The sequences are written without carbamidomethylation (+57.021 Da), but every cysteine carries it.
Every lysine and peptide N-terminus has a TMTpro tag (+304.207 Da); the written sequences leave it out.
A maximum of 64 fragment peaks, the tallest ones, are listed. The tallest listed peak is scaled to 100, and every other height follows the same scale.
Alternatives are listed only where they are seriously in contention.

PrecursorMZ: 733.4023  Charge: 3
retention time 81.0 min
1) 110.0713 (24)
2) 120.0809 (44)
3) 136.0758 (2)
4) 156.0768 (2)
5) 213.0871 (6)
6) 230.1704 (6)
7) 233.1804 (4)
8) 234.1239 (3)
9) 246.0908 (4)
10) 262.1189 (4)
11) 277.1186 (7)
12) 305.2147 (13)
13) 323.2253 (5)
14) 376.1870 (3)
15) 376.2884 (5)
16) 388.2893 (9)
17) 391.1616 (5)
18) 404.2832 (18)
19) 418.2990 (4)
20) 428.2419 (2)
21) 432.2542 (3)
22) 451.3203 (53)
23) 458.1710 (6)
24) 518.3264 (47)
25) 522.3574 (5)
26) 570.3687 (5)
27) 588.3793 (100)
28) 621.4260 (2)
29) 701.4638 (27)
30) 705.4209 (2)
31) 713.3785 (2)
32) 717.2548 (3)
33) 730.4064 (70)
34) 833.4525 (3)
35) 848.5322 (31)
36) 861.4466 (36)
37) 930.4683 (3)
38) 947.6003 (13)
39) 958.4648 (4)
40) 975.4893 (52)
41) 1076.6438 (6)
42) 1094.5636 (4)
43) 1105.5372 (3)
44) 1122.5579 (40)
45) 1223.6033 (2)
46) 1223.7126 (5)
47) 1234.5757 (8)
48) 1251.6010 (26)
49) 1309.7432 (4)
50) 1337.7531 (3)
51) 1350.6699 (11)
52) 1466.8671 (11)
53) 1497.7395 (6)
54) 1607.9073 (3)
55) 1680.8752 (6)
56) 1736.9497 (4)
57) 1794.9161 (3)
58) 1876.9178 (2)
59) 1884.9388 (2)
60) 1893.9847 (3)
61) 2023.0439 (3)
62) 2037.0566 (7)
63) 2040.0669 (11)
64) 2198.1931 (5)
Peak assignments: [(451.3203, "y1 +K"), (588.3793, "y2 +H"), (701.4638, "y3 +I"), (848.5322, "y4 +F"), (947.6003, "y5 +V"), (1076.6438, "y6 +E"), (1223.7126, "y7 +F"), (1337.7531, "y8 +N"), (1680.8752, "y11 +PDM"), (1794.9161, "y12 +N"), (404.2832, "b1 +V"), (518.3264, "b2 +N"), (730.4064, "b4 +PD"), (861.4466, "b5 +M"), (975.4893, "b6 +N"), (1122.5579, "b7 +F"), (1251.6010, "b8 +E"), (1350.6699, "b9 +V"), (1497.7395, "b10 +F"), (570.3687, "y2-H2O"), (713.3785, "b4-NH3"), (958.4648, "b6-NH3"), (1105.5372, "b7-NH3"), (1234.5757, "b8-NH3"), (376.2884, "a1"), (833.4525, "a5"), (1094.5636, "a7"), (1223.6033, "a8"), (2198.1931, "precursor"), (213.0871, "internal PD"), (234.1239, "internal NF-CO"), (246.0908, "internal MN"), (262.1189, "internal NF"), (277.1186, "internal FE"), (376.1870, "internal FEV"), (391.1616, "internal NFE"), (458.1710, "internal NPDM"), (110.0713, "Imm-H"), (120.0809, "Imm-F"), (305.2147, "cleaved tag")]
ID: VNPDMNFEVFIHK
Certainty: 99%
Modifications: only the fixed ones
Monoisotopic mass: 2197.1851 Da
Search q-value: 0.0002
From protein: Ras-related GTP-binding protein (Rragc, A0ABK0LH83)
Measured neutral mass: 2197.185 Da
Stretches of unproven order: P3-D4

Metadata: In terms of species, the sample is from Rattus norvegicus. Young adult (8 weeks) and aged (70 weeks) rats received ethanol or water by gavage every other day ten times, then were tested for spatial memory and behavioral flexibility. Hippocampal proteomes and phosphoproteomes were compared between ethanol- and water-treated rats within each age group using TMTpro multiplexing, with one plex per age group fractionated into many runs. Sample conditions: material: hippocampus; time: aged (70 weeks old at start); tmt mix: ethanol gavage and water gavage rats; fraction: 9. Proteins were cut into peptides with trypsin. These spectra were measured on Q Exactive HF.